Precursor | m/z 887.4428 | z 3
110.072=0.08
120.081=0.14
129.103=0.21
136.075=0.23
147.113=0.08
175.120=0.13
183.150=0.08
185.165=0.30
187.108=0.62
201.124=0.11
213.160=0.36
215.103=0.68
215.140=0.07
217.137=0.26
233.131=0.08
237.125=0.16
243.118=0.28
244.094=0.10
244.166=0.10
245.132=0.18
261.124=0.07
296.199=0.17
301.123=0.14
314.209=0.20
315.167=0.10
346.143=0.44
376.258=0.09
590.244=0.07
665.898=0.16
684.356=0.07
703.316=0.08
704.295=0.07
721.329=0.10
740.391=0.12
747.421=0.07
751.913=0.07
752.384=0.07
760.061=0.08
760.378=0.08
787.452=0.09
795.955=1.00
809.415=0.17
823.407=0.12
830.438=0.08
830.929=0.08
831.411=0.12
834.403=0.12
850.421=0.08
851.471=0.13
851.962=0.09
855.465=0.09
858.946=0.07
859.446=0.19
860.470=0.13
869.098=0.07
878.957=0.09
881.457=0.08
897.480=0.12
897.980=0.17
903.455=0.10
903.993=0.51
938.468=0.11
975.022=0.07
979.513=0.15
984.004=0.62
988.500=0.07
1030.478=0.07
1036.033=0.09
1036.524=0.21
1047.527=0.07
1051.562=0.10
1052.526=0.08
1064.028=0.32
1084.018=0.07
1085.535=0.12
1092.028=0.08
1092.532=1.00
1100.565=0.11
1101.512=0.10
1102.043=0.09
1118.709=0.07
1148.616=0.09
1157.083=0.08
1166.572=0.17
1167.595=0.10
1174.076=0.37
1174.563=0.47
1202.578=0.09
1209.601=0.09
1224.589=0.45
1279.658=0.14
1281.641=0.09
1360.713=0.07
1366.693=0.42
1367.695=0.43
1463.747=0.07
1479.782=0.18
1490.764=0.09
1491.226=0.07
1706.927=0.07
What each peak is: 175.120 (y1 +R); 1118.709 (y9); 665.898 (y11^2 +PD); 747.421 (y12^2 +Y); 795.955 (y13^2 +P); 860.470 (y14^2 +E); 903.993 (y15^2 +S); 984.004 (y16^2 +C(cam)); 1064.028 (y17^2 +C(cam)); 1092.532 (y18^2 +G); 1174.076 (y19^2 +Y); 1224.589 (y20^2 +T); 213.160 (b2 +VL); 314.209 (b3 +T); 787.452 (y13-NH3^2); 851.471 (y14-H2O^2); 851.962 (y14-NH3^2); 1084.018 (y18-NH3^2); 296.199 (b3-H2O); 185.165 (a2); 881.457 (prec-H2O^3); 120.081 (F immonium); 136.075 (Y immonium)
Call: VLTYGC(cam)C(cam)SEPYPDVTFTLLLRR
Certainty: 99%
Chemical formula: C119H186N30O35S2
Theoretical neutral mass: 2659.3138 Da
Share of listed intensity explained: 39%
Bonds covered: 12 of 21
Neutral mass: 2659.307 Da
Residues the ladder does not order: V1-L2, P12-D13, V14-R21

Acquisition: The sample: run type: standard. MS/MS fragmentation: HCD. Source: synthetic peptides.